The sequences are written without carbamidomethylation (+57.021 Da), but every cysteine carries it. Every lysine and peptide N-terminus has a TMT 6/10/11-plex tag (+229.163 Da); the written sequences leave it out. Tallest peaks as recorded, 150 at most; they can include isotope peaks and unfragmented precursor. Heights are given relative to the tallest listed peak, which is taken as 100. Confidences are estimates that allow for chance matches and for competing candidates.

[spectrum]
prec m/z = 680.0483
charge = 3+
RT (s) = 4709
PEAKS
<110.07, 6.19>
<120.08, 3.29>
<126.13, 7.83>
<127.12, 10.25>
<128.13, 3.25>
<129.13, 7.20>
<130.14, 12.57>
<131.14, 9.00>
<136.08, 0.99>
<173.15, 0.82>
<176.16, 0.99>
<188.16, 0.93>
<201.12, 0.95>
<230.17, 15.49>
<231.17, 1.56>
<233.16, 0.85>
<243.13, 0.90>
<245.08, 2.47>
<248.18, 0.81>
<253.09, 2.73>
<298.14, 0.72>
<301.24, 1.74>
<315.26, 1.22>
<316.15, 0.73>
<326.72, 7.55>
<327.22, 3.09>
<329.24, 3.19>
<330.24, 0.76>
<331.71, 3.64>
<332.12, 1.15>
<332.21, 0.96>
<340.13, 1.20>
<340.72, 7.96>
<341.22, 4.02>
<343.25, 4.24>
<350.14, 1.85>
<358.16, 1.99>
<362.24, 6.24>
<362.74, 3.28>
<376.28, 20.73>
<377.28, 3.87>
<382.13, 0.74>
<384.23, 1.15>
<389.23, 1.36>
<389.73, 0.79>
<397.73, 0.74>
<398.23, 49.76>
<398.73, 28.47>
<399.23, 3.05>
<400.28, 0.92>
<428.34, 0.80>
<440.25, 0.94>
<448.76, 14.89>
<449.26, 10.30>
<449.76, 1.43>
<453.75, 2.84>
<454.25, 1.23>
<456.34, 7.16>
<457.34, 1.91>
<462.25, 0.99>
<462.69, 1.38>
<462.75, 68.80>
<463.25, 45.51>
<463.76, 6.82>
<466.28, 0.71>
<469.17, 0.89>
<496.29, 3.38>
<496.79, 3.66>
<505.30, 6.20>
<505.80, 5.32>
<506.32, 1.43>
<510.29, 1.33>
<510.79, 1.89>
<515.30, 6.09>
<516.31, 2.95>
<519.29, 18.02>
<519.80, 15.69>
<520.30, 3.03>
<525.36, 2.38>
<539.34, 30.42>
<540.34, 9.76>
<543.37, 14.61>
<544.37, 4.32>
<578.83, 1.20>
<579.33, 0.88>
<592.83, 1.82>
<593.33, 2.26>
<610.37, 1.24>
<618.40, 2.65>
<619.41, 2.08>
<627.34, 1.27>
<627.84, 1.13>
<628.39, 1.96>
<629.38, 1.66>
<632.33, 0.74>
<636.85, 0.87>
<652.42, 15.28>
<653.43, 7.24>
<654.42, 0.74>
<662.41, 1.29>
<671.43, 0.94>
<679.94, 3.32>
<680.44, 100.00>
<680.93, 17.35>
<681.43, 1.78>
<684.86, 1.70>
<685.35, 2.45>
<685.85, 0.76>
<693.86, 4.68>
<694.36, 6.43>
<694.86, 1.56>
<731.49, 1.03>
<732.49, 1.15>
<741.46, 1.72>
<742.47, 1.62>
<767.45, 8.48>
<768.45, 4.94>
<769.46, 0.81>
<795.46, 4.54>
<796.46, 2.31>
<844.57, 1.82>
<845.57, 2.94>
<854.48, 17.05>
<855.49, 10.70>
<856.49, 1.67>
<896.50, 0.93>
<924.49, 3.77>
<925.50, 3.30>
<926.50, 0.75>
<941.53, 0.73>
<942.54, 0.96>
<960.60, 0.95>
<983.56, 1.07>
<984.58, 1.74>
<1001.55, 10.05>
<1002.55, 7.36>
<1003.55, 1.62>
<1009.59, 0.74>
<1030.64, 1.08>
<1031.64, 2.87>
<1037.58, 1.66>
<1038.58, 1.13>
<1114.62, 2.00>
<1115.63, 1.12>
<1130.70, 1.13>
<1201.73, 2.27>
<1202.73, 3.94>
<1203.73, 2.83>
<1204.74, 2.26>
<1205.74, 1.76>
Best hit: LISHDELFSDIYK (confident)
Modifications: only the fixed ones
Molecular formula: C89[13C]8H150N18[15N]2O27
Calculated monoisotopic mass: 2037.1188 Da
Precursor mass error: +2.1 ppm
Share of listed intensity explained: 69%
Bond coverage: 12 of 12
Observed mass: 2037.123 Da
Peptide ends: one end was not made by the enzyme
Fragment ions: 462.75 [b6++], 398.23 [b5++], 463.25 [b6++ M+1], 539.34 [y2], 398.73 [b5++ M+1], 376.28 [y1], 519.29 [b7++], 854.48 [y5], 519.80 [b7++ M+1], 230.17 [intact tag], 652.42 [y3], 543.37 [b3], 130.14 [reporter ion], 855.49 [y5 M+1], 127.12 [reporter ion], 1001.55 [y6], 540.34 [y2 M+1], 131.14 [reporter ion], 767.45 [y4], 340.72 [b4++], 126.13 [reporter ion], 1002.55 [y6 M+1], 653.43 [y3 M+1], 129.13 [reporter ion], 456.34 [b2], 463.76 [b6++ M+2], 694.36 [b10++ M+1], 110.07 [Imm-H], 768.45 [y4 M+1], 693.86 [b10++], 795.46 [b5], 544.37 [b3 M+1], 343.25 [b1], 341.22 [b4++ M+1], 377.28 [y1 M+1], 924.49 [b6], 331.71 [b4-H2O++], 925.50 [b6 M+1], 120.08 [Imm-F], 128.13 [reporter ion], 399.23 [b5++ M+2], 520.30 [b7++ M+2], 453.75 [b6-H2O++], 253.09 [internal-HD], 245.08 [internal-DE], 685.35 [b10-H2O++ M+1], 525.36 [b3-H2O], 796.46 [b5 M+1], 593.33 [b8++ M+1], 1114.62 [y7], 358.16 [internal-DEL], 457.34 [b2 M+1], 350.14 [internal-FSD], 592.83 [b8++], 684.86 [b10-H2O++], 856.49 [y5 M+2], 1037.58 [b7], 1003.55 [y6 M+2], 231.17 [intact tag M+1], 694.86 [b10++ M+2], 389.23 [b5-H2O++], 510.29 [b7-H2O++], 627.34 [b9-H2O++], 454.25 [b6-H2O++ M+1], 315.26 [a1], 340.13 [internal-SHD], 332.12 [internal-FSD-H2O], 627.84 [b9-H2O++ M+1], 1038.58 [b7 M+1], 1115.63 [y7 M+1], 136.08 [Imm-Y], 332.21 [b4-H2O++ M+1], 201.12 [internal-IS], 896.50 [a6], 243.13 [internal-EL], 469.17 [internal-SHDE], 769.46 [y4 M+2], 428.34 [a2], 389.73 [b5-H2O++ M+1], 685.85 [b10-H2O++ M+2], 926.50 [b6 M+2], 1009.59 [a7], 382.13 [internal-HDE], 316.15 [internal-SDI], 298.14 [internal-SDI-H2O]

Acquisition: Species in the dataset: Homo sapiens and Mus musculus. The study identifies ubiquitination substrates of the E3 ligase TRIM2 with ubiquitin-specific proximity labelling and TMT proteomics in transfected HEK293-T cells, maps TMEM106B ubiquitination sites and interactors, and profiles the full proteome of wild type versus TRIM2/TRIM3 double knockout mouse stem cell-derived neurons. Conditions of this sample: method: TMT isobaric labelling, high pH reversed-phase fractionation, nanoLC-MS/MS DDA; fraction: fraction 3. enzyme=trypsin. Dissociation method: HCD.